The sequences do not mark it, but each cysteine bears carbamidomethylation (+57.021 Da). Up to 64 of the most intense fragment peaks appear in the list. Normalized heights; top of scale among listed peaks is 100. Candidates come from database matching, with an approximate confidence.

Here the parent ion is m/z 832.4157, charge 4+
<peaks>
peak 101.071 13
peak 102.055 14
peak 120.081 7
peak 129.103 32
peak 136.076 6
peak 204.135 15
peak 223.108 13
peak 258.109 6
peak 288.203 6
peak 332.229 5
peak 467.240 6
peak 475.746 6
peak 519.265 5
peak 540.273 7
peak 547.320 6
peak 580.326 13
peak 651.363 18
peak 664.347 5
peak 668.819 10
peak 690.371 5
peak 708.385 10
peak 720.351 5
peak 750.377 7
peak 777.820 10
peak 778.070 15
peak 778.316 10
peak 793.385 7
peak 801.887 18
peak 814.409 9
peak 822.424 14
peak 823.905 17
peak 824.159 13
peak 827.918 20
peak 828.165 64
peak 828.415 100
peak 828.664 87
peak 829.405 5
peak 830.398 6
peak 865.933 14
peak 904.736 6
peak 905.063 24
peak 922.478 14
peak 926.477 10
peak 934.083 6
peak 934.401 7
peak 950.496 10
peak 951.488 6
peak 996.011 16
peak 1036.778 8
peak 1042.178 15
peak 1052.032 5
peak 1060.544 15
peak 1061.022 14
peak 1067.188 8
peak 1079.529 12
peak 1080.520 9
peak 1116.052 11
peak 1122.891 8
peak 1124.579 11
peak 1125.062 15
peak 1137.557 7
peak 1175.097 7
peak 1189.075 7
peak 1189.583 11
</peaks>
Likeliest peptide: RFYLAGNQEQEFLKYQQEQGGHQSQKGK, 0.99
Modified residues: none
Backbone bonds with an ion: 18 of 27
Measured neutral mass: 3325.634 Da
Annotation: y2+ +GK 204.135, y3+ +K 332.229, y5+ +SQ 547.320, y9+ 926.477, y13++ 720.351, y14++ +Y 801.887, y15++ +K 865.933, y16++ +L 922.478, y17++ +F 996.011, y17+++ 664.347, y18++ +E 1060.544, y20++ +EQ 1189.075, y27++++ 793.385, b3+ +RFY 467.240, b4+ +L 580.326, b5+ +A 651.363, b6+ +G 708.385, b7+ +N 822.424, b8+ +Q 950.496, b8++ 475.746, b9+ +E 1079.529, b9++ 540.273, b11++ +QE 668.819, y1-H2O+ 129.103, y10-NH3++ 519.265, y18-NH3++ 1052.032, y19-NH3++ 1116.052, b6-H2O+ 690.371, b10-H2O+ 1189.583, parent-H2O++++ 827.918, parent-NH3++++ 828.165, int. QE 258.109, immonium Q 101.071, immonium E 102.055, immonium F 120.081, immonium Y 136.076, parent-NH3++++ M+1 828.415, parent-NH3++++ M+2 828.664

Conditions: Metaproteomic survey of 17 fermented foods, each analysed in triplicate, to measure how much microbial protein contributes to the food proteome. This subset holds three tempeh runs. Recorded for this sample: material: tempeh; extract: SDS lysate, S-Trap tryptic peptides. Proteins were cut into peptides with trypsin. Mass spectrometer: Orbitrap Exploris 480. Fragmentation method: HCD.